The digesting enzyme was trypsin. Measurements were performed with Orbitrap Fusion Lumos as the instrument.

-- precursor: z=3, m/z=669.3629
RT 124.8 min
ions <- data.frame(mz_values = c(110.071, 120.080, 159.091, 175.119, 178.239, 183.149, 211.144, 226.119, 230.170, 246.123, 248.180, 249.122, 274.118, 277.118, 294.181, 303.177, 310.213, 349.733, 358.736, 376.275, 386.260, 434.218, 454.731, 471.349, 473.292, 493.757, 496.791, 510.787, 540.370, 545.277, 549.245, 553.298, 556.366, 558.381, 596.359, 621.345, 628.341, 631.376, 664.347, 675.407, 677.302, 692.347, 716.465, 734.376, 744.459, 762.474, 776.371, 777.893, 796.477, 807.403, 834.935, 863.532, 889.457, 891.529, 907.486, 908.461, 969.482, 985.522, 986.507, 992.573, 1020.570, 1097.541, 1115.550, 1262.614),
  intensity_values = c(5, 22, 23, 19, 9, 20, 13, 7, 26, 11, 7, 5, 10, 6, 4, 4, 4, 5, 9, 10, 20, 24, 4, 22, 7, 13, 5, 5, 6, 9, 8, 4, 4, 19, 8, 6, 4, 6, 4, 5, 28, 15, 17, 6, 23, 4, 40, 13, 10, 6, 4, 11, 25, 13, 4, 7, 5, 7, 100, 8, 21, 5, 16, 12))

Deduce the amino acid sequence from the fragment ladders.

The precursor has m/z 669.3629 and charge 3+, which gives a neutral mass of 2005.067 Da.

y ions: C-terminus first, starting mass water plus a proton (19.018):
y1 175.119: +156.101 = R
y2 303.177: +128.058 = Q
y3 434.218: +131.041 = M
y4 549.245: +115.027 = D
y5 677.302: +128.057 = Q
y6 776.371: +99.069 = V
y7 889.457: +113.086 = L/I
y8 986.507: +97.050 = P
y9 1115.550: +129.043 = E
y10 1262.614: +147.064 = F
Subtract the last y ion from the whole peptide (MH+): 743.46 = a gap that this step does not resolve

b ladder as read from the N-terminus, with a proton (1.007) as the base:
b2 471.349: +470.342 = perhaps K(+229.16) + L/I (order unknown)
b3 558.381: +87.032 = S
b4 744.459: +186.078 = W
b5 891.529: +147.070 = F
b6 1020.570: +129.041 = E

Putting the steps together: <470.342>SWFEPLVQDMQR. This is not a full sequence. Read L as L or I.

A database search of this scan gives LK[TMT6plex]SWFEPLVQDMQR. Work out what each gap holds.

470.342: LK[TMT6plex], 470.342 by calculation
Whole peptide: calculated 2005.066 Da, measured 2005.067.

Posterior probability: 99%
Identified fragments:
- immonium F, 120.080
- immonium W, 159.091
- y1, 175.119
- internal PL-CO, 183.149
- internal PL, 211.144
- intact tag, 230.170
- internal SW-CO, 246.123
- internal FE-CO, 249.122
- internal SW, 274.118
- internal FE, 277.118
- y2, 303.177
- internal PLV, 310.213
- y3, 434.218
- b2, 471.349
- y8++, 493.757
- b6++, 510.787
- b3-H2O, 540.370
- y4, 549.245
- internal PLVQD, 553.298
- b3, 558.381
- internal K[TMT6plex]SW, 631.376
- y5, 677.302
- a4, 716.465
- b4, 744.459
- y6, 776.371
- a5, 863.532
- y7, 889.457
- b5, 891.529
- b13-H2O++, 907.486
- y8-NH3, 969.482
- y8, 986.507
- a6, 992.573
- b6, 1020.570
- y9-H2O, 1097.541
- y9, 1115.550
- y10, 1262.614